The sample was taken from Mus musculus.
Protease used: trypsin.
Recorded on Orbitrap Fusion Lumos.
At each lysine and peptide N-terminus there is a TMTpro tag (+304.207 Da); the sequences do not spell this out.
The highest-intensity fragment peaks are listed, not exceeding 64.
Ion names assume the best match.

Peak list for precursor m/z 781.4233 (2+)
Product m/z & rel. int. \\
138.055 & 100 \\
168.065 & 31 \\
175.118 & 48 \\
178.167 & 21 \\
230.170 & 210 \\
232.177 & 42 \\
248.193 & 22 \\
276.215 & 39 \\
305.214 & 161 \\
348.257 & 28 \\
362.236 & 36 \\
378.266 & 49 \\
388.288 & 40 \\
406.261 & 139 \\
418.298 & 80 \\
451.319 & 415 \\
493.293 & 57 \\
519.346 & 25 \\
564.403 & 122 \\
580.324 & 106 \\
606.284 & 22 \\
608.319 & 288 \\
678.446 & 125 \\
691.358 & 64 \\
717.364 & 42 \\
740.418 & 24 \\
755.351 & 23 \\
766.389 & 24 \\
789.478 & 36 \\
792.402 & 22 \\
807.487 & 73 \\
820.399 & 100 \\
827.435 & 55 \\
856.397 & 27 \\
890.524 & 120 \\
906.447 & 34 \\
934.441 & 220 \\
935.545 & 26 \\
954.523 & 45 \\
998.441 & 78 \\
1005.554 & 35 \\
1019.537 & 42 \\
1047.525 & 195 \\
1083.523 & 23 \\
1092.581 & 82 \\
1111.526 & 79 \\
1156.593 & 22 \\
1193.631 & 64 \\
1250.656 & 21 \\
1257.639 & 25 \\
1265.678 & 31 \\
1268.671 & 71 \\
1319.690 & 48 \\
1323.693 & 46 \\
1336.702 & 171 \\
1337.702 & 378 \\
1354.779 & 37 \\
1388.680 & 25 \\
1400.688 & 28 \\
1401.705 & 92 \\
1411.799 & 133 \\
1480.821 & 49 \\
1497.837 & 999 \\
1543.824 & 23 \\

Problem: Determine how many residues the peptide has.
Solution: Peptide length = 8 residues.

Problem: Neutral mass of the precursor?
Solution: 1560.832 Da, where the mass equals 2 times (m/z − 1.00728).

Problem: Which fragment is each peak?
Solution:
- 451.319: y1
- 564.403: y2
- 678.446: y3
- 807.487: y4
- 954.523: y5
- 406.261: b1
- 493.293: b2
- 608.319: b3
- 755.351: b4
- 998.441: b6
- 1111.526: b7
- 789.478: y4-H2O
- 890.524: y5-CH4SO
- 1005.554: y6-CH4SO
- 1092.581: y7-CH4SO
- 691.358: b4-CH4SO
- 820.399: b5-CH4SO
- 934.441: b6-CH4SO
- 1047.525: b7-CH4SO
- 378.266: a1
- 580.324: a3
- 1083.523: a7
- 305.214: cleaved tag

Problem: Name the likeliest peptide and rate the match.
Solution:
  TSN(deam)M(ox)ENIK, 99%